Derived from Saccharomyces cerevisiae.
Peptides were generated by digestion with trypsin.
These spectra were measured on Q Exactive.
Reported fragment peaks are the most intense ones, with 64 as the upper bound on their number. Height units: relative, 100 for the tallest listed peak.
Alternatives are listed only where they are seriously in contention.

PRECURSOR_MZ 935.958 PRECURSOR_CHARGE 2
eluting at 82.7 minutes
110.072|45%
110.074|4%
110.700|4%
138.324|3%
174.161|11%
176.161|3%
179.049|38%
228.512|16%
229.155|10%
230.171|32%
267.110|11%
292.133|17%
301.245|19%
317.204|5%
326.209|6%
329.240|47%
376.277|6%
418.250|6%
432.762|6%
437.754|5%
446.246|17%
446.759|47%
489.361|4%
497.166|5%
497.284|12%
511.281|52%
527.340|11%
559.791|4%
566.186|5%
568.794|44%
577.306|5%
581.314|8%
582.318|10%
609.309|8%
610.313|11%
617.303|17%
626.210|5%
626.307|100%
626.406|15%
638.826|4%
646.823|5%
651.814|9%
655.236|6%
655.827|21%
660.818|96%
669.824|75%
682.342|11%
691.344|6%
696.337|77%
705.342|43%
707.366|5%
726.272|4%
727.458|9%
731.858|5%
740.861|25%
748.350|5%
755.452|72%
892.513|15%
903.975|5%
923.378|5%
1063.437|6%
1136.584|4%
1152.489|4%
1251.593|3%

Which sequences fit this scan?
1. [TMT6plex]-VPTVEHEDDSAAVIC[Carbamidomethyl], probability 99%

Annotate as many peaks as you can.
{"y1": 179.049, "y2": 292.133, "b1": 329.240, "b3": 527.340, "b4": 626.406, "b5": 755.452, "b6": 892.513, "b7^2": 511.281, "b8": 1136.584, "b8^2": 568.794, "b9^2": 626.307, "b10^2": 669.824, "b11^2": 705.342, "b12^2": 740.861, "b8-18^2": 559.791, "b9-18^2": 617.303, "b10-18^2": 660.818, "b11-18^2": 696.337, "b12-18^2": 731.858, "a1": 301.245, "a5": 727.458, "internal EH": 267.110, "internal HEDD": 497.166, "imm(H)": 110.072, "cleaved tag": 230.171}

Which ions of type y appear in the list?
y1 and y2.

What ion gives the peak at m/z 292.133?
m/z 292.133 is y2: the last 2 residues (IC), charge 1+.

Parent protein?
ATP-dependent 6-phosphofructokinase subunit alpha (PFK1, P16861), residues 914 to 928.

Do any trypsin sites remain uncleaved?
Missed cleavages: none.